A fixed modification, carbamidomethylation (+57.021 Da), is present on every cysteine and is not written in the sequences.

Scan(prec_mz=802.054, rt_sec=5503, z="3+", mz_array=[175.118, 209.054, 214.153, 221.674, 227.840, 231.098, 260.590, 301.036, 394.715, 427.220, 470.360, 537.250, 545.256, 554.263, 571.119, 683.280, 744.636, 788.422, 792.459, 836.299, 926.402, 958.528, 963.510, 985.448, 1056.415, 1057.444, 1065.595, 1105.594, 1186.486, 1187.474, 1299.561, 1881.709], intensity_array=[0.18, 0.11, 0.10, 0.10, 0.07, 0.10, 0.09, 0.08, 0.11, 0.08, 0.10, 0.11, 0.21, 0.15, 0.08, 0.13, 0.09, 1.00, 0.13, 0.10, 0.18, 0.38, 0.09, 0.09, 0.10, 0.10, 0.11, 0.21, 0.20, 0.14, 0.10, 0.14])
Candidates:
* GEDIHMATAMEIFGLPSSQITR (fairly confident, 90%)
Modified residues: none
Chemical formula: C103H166N28O34S2
Calculated monoisotopic mass: 2403.1563 Da
Intensity explained: 52%
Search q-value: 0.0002
Organism: Nitrospira moscoviensis
Observed mass: 2403.140 Da
Residues the ladder does not order: G1-M6, A7-A9, G14-L15, P16-T21
Identified fragments:
y1 175.118
y7(2+) 394.715
b6 683.280
y7 788.422
b9 926.402
y9 958.528
b10 1057.444
y10 1105.594
b11 1186.486
b12 1299.561

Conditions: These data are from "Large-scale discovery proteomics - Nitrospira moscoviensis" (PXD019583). Taxonomy: Nitrospira moscoviensis. The sample: run type: fraction series; strain: M-1; genome: NZ_CP011801.1; material: cells; medium: NOB mineral salts medium with nitrite; setting: membrane bioreactor, steady state; extract: soluble protein fraction, high pH reversed-phase fractionated; fraction: high pH fraction 7. Enzyme used for proteolysis: trypsin. The measurements were made on Q Exactive.